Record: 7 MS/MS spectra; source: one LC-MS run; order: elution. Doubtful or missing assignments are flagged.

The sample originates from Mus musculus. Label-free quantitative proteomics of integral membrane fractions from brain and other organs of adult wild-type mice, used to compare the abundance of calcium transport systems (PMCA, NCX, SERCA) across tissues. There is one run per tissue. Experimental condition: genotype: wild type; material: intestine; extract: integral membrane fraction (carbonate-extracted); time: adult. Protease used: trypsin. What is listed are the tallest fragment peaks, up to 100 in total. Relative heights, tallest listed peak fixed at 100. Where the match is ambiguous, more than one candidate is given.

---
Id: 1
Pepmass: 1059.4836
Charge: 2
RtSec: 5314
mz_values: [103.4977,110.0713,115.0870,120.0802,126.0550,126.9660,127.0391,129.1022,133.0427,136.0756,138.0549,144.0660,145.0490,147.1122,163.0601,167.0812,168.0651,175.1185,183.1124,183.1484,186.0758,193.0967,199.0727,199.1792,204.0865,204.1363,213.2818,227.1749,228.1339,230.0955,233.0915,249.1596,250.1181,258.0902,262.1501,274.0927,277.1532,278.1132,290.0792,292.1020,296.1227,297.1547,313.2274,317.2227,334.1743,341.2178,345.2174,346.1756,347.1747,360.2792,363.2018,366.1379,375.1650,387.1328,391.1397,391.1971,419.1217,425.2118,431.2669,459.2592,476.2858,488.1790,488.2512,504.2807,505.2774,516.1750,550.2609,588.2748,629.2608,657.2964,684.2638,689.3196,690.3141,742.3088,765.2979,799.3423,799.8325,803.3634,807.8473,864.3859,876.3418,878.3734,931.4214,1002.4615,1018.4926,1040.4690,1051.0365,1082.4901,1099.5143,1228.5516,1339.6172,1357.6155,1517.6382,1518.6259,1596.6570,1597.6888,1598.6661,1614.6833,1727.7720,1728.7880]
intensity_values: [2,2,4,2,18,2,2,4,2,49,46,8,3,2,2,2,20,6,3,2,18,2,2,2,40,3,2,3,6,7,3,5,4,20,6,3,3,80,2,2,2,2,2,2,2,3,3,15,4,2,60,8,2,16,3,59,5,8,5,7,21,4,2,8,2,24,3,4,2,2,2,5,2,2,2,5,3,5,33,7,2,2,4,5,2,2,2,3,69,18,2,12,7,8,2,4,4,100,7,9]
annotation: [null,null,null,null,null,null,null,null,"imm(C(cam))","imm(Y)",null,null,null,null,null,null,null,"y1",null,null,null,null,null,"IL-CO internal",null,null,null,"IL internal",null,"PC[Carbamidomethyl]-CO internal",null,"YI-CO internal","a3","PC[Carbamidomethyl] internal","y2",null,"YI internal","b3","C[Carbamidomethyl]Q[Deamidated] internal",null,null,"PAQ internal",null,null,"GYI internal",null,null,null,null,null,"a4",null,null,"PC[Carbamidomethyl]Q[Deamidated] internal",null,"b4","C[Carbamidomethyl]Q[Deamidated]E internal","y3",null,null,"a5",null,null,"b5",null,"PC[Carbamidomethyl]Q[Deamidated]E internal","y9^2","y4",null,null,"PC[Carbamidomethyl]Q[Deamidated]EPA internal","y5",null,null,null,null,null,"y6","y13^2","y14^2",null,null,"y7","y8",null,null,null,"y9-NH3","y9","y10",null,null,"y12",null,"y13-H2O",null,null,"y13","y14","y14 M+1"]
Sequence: GGYILPC[Carbamidomethyl]Q[Deamidated]EPAQNTYYSR
ID confidence: firm
Alternatives: none in contention
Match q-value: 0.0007; Species: Mus musculus

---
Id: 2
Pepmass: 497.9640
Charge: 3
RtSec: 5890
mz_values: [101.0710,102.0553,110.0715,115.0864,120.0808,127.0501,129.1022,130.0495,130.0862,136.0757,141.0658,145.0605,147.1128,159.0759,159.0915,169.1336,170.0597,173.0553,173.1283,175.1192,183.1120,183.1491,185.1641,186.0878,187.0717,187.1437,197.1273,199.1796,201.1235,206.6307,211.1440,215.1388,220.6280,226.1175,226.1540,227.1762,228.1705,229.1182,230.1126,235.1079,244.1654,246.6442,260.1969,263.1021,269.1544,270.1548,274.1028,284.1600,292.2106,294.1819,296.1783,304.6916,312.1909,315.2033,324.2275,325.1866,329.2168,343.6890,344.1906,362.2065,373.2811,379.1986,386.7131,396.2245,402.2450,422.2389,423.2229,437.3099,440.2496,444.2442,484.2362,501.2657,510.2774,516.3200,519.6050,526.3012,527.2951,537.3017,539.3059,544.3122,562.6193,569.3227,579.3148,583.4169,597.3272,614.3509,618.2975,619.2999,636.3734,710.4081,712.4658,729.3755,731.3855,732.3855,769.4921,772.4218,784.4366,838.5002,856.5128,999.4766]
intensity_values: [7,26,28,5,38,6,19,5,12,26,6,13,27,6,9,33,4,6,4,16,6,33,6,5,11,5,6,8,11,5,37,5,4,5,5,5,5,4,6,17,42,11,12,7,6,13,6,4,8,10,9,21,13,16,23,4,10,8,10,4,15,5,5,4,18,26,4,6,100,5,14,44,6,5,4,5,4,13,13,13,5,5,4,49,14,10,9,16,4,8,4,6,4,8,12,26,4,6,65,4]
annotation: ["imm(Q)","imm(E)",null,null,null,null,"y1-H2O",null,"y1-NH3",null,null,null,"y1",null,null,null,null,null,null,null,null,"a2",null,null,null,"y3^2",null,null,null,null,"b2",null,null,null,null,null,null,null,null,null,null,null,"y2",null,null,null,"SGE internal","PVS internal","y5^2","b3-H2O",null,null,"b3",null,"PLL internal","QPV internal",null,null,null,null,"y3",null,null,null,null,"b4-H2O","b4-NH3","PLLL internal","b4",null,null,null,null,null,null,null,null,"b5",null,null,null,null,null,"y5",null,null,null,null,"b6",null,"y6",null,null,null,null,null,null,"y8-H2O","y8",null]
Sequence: PLTQPVSGEPLLLK
ID confidence: firm
Alternatives: none in contention
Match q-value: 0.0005; Species: Mus musculus

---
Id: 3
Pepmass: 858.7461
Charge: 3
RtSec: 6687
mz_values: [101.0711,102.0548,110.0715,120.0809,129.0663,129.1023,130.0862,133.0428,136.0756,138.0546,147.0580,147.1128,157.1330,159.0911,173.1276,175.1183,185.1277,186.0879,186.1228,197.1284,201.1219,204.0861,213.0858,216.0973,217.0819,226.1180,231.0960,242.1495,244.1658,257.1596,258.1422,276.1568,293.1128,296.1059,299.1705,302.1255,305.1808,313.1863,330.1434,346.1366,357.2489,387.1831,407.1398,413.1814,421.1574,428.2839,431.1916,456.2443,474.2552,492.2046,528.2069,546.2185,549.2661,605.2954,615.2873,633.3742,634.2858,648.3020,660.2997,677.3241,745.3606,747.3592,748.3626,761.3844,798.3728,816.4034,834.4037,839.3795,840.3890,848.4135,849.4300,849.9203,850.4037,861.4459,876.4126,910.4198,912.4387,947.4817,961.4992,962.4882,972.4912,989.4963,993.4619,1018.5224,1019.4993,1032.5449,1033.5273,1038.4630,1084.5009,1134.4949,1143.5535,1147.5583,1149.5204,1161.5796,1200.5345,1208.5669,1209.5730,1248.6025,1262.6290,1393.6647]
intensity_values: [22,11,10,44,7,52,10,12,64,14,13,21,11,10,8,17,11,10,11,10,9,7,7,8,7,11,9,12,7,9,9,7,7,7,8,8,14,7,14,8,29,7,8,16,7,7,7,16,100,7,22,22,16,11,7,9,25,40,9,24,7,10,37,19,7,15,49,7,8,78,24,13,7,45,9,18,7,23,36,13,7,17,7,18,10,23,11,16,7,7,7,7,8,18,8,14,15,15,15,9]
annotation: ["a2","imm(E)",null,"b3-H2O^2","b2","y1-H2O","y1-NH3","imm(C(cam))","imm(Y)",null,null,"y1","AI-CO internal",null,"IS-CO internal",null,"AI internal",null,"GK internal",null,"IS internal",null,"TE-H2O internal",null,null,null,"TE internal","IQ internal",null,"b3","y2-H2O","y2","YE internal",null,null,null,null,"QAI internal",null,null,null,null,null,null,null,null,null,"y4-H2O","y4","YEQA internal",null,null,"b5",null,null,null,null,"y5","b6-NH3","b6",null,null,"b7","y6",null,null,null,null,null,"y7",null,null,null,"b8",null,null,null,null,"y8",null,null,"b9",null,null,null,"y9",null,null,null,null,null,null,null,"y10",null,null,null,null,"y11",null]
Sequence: AGKYEQAIQC[Carbamidomethyl]YTEAISLC[Propionamide]PTEK
ID confidence: fair
Alternatives: none in contention

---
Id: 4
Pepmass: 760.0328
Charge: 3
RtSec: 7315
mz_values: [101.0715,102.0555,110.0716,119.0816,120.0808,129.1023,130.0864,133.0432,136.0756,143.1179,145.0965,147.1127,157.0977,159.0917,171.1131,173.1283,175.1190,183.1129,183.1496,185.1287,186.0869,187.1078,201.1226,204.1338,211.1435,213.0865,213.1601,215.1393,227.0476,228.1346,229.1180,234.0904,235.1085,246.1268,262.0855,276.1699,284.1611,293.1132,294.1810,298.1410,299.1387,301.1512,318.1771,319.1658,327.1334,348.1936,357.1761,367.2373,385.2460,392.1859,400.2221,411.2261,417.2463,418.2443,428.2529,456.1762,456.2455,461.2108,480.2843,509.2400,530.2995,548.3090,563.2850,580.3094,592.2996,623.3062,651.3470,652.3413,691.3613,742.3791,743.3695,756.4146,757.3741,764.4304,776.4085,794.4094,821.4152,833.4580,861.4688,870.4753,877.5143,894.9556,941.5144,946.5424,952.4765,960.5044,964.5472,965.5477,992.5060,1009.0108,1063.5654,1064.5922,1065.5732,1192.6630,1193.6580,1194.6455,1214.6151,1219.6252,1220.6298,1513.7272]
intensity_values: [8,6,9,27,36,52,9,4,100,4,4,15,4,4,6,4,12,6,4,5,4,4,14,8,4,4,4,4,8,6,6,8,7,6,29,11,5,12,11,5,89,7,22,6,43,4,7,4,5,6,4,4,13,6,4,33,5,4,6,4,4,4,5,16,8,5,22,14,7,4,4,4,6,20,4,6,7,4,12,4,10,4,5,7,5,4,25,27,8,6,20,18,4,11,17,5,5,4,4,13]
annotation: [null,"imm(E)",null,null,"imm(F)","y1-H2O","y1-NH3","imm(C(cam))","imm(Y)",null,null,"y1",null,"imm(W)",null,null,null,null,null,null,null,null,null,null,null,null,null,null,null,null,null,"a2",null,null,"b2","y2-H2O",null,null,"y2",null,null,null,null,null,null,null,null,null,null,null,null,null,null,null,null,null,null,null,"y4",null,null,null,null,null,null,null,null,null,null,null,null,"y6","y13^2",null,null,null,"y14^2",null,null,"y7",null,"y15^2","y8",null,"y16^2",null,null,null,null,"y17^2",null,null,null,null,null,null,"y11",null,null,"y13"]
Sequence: TC[Carbamidomethyl]IDFKPW[Oxidation]SGEANYISVFK
ID confidence: tentative
Alternatives: TC[Carbamidomethyl]IDFKP[Oxidation]WSGEANYISVFK [speculative]
These differ only in where the modification sits.

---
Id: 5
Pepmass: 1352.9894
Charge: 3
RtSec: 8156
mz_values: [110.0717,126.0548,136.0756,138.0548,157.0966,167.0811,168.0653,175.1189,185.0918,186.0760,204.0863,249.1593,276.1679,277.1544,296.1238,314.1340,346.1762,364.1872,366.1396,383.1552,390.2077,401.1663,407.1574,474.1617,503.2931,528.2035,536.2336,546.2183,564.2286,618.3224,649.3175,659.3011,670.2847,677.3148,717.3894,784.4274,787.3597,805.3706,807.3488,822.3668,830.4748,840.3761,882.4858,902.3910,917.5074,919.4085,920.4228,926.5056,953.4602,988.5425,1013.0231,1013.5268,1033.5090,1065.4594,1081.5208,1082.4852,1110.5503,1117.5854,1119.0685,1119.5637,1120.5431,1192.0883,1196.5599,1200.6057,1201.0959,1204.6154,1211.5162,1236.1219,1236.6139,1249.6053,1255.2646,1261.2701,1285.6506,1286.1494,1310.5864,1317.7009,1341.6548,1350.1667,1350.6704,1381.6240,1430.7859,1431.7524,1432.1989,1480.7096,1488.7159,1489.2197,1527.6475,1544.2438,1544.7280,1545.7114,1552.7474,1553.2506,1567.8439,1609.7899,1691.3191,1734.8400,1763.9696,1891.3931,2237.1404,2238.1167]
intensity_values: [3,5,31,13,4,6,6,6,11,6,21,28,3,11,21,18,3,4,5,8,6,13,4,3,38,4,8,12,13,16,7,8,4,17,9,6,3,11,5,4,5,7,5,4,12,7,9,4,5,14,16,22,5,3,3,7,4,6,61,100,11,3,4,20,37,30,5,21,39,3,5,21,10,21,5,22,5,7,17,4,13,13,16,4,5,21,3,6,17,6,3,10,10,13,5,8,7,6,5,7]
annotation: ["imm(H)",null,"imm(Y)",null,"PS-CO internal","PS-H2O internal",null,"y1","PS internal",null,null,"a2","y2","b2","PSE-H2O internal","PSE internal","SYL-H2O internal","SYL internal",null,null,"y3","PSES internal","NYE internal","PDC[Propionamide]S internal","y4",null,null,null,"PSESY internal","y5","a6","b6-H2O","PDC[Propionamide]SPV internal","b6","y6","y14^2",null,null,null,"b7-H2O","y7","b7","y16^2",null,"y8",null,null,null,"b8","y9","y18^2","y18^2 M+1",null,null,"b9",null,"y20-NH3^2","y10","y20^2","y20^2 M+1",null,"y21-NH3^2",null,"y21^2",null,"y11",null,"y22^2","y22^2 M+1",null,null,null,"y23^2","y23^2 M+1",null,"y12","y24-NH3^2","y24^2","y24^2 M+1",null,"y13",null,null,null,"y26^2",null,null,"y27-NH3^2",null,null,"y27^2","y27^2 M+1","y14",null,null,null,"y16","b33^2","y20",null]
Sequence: LYPSESYLQNYEVAYPDC[Propionamide]SPVHLISEASLVDLNTR
ID confidence: fair
Alternatives: none in contention

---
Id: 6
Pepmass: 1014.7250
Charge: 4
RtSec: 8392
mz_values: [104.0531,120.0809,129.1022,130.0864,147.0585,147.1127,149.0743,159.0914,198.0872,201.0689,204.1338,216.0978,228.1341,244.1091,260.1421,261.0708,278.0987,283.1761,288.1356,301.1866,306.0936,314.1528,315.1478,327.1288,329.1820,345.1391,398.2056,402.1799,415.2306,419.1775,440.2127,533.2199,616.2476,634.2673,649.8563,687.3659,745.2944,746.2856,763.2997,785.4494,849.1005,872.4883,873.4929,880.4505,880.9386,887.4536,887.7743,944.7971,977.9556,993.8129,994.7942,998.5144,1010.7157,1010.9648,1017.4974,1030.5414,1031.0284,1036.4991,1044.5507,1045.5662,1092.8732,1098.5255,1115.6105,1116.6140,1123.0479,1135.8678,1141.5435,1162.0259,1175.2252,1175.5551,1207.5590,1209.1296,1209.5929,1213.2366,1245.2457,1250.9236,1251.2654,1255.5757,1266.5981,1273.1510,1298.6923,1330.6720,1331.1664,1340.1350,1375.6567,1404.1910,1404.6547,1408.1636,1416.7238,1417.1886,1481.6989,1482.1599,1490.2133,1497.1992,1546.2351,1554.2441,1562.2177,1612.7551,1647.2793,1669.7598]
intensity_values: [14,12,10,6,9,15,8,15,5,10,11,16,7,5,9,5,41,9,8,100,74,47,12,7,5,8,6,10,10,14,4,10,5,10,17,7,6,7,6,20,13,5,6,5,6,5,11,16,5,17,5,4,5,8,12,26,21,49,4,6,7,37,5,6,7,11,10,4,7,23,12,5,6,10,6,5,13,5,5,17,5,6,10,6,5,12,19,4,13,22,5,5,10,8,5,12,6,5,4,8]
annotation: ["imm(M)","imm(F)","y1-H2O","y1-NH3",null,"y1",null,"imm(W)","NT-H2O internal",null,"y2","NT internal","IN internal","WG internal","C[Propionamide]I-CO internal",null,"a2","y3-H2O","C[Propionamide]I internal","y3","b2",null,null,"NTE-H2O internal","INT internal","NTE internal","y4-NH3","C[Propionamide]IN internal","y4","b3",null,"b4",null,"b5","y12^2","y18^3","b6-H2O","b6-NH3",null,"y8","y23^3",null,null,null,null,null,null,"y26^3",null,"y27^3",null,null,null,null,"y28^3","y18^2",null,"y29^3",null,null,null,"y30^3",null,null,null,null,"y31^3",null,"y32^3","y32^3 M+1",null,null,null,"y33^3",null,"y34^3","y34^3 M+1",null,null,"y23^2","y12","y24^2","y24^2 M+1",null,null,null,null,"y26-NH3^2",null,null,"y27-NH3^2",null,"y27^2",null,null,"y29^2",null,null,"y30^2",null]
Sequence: MC[Propionamide]INTEWGAFGDDGALEDIRTEFDRELDLGSLNPGK
ID confidence: fair
Alternatives: none in contention

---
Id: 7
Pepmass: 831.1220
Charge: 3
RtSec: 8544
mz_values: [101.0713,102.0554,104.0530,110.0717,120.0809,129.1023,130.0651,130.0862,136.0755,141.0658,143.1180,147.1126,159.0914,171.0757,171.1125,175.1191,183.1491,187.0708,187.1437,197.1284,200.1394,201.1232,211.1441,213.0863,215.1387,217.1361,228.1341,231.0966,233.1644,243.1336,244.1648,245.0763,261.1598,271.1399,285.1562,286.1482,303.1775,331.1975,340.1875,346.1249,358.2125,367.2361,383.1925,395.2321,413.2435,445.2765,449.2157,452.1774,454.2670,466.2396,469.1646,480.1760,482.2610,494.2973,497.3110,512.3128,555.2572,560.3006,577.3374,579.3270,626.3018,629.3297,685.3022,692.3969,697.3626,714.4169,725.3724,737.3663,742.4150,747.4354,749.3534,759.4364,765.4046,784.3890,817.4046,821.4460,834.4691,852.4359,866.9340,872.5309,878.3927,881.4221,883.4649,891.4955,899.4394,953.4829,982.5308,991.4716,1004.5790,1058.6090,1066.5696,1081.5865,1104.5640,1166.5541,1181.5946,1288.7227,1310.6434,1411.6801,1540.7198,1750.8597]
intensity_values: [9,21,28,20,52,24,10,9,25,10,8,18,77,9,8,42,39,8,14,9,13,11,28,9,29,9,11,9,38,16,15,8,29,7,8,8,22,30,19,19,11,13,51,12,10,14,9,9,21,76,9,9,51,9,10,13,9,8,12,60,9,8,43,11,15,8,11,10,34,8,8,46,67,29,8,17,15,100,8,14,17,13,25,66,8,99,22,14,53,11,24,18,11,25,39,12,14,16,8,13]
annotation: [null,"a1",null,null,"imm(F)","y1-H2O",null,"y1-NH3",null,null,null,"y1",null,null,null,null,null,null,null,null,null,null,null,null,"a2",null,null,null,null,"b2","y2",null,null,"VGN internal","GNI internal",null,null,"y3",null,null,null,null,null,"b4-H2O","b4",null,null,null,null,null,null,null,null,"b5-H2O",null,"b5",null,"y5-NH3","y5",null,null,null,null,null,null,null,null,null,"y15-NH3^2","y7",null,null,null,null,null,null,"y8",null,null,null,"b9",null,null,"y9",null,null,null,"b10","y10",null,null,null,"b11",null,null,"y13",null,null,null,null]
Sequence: EIGLVSAC[Trioxidation]GIIVGNIIGSGIFVSPK
ID confidence: good
Alternatives: none in contention
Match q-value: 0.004; Species: Mus musculus